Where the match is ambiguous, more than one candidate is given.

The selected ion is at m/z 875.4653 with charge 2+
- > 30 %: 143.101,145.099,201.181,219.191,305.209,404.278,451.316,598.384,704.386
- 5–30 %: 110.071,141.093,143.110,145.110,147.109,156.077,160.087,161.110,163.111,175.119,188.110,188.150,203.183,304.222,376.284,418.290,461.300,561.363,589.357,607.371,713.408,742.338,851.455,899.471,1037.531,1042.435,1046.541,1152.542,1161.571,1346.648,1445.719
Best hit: [+304.2054]-VGQN[+0.9840]FADDFK[+304.2054]
Estimated confidence: near certain, 99%
Alternative assignments: none
Formula: C65[13C]14H120N18[15N]2O24
Theoretical neutral mass: 1748.9195 Da
Mass error: -2.0 ppm
Share of listed intensity explained: 48%
Protein's organism: Penaeus vannamei
Observed mass: 1748.916 Da
Residues whose order the peaks leave open: A6-D7
Fragment ions: 404.278 -> b1 | 704.386 -> b4 | 598.384 -> y2 | 305.209 -> whole tag | 451.316 -> y1 | 589.357 -> b3 | 1046.541 -> y6 | 461.300 -> b2 | 376.284 -> a1 | 713.408 -> y3 | 1152.542 -> b8 | 1346.648 -> y9 | 561.363 -> a3 | 1161.571 -> y7 | 851.455 -> b5 | 899.471 -> y5

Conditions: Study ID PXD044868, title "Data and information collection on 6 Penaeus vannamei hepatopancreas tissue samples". Sample species: Penaeus vannamei. The sample: material: hepatopancreas; treatment: white spot syndrome virus infection; time: 12 h post infection. Enzyme used for proteolysis: trypsin. Mass spectrometer: Q Exactive HF.